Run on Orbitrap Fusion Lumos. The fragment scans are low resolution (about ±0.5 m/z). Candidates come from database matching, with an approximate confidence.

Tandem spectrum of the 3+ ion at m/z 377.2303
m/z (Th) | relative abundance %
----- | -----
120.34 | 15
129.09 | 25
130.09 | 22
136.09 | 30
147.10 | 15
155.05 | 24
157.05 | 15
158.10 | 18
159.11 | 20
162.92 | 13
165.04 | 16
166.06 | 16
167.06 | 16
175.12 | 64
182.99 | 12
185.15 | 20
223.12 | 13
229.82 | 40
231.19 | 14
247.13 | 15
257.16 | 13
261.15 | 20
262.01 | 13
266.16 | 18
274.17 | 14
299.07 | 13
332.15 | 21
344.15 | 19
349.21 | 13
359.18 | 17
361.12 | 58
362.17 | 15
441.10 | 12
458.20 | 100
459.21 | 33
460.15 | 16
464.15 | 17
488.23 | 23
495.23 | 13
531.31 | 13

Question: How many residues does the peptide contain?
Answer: The peptide is 10 residues long.

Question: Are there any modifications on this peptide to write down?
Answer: Yes. Present: oxidation on M3.

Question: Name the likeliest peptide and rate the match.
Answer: KVM[+15.9949]LALPSVR (prob. 99%)

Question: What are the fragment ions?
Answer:
175.12,y1+
274.17,y2+
361.12,y3+
458.20,y4+
229.82,y4++
488.23,b4+
157.05,y1-H2O+
362.17,y3+ iso1
459.21,y4+ iso1

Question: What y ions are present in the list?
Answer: y1, y2, y3 and y4.